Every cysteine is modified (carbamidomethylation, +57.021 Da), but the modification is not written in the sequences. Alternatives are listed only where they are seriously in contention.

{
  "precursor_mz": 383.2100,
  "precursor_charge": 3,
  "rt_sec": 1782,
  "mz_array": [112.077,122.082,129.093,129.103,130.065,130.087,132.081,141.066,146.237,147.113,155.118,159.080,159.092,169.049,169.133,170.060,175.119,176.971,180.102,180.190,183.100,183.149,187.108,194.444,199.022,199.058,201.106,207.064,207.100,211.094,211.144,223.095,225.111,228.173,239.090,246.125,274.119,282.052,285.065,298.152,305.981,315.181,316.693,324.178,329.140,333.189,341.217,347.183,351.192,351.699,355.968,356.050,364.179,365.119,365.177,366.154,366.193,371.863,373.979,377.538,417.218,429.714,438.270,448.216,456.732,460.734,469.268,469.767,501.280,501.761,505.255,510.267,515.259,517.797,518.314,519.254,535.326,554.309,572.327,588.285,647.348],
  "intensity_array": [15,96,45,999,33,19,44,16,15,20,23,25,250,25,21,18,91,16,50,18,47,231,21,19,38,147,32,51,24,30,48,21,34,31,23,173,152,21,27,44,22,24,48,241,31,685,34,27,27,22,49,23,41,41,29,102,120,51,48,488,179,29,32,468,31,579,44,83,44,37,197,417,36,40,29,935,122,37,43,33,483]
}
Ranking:
* KVSWKADGTR	0.90
Modifications: none
Monoisotopic mass: 1146.6146 Da
Cleavages seen: 8 of 9
Protein match: mRNA-capping enzyme (RNGTT, O60942)
Protein's organism: Homo sapiens
Peak assignments:
mz,ion
519.254,y5
333.189,y3
460.734,y8++
377.538,precursor-NH3+++
647.348,y6
448.216,y4
510.267,y9++
159.092,W immonium
324.178,y6++
417.218,y7++
246.125,int. SW-CO
274.119,int. SW
175.119,y1
211.144,b2-NH3
501.280,b4
228.173,b2
315.181,y3-H2O
187.108,int. VS

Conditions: This sample is of Homo sapiens origin. Peptides were fragmented with HCD.